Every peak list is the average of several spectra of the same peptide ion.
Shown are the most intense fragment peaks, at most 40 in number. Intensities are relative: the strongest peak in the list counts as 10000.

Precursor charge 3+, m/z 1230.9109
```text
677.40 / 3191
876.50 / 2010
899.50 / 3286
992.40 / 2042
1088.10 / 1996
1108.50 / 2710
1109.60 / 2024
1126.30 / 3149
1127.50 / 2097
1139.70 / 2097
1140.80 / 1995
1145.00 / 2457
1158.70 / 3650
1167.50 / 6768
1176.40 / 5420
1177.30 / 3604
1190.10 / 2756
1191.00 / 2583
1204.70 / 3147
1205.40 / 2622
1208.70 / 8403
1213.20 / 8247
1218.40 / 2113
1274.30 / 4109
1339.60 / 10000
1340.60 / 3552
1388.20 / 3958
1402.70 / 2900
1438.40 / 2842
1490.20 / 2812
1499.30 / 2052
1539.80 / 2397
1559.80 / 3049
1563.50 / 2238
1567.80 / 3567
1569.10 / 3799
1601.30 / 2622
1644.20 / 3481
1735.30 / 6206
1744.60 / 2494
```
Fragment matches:
677.40,y_7
992.40,y_10
1139.70,y_11
1539.80,y_15
1145.00,y_24^2+
899.50,b_8
1126.30,b_10
1402.70,b_12
1176.40,b_23^2+
1644.20,b_32^2+
1744.60,b_34^2+
1108.50,b_10-H2O
1167.50,b_23-H2O^2+
1563.50,b_30-H2O^2+
1735.30,b_34-H2O^2+
1339.60,y_13 or y_27^2+
1109.60,b_10-H2O iso1
1127.50,b_10 iso1
Peptide call: SFSTDPTYNIIYDSGSGSTSATVISFDTVEGSSLGK (0.90)
Modifications: none | Formula: C160H244N38O62 | Calculated mass: 3689.7108 Da | Matched intensity: 46% | Cleavages seen: 10 of 35 | Protein match: Heat shock protein 70 homolog lhs1 (SPAC1F5.06, Q10061) | Location: 209-244 | Species: Schizosaccharomyces pombe | Order taken from the database: S1-Y8, N9-I10, I11-Y12, D13-A21, T22-V23, I24-S25, D27-V29, E30-S32, S33-L34, G35-K36

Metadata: The sample was prepared from Schizosaccharomyces pombe. Fragmentation type: CID. The fragment scans are low resolution (about ±0.5 m/z).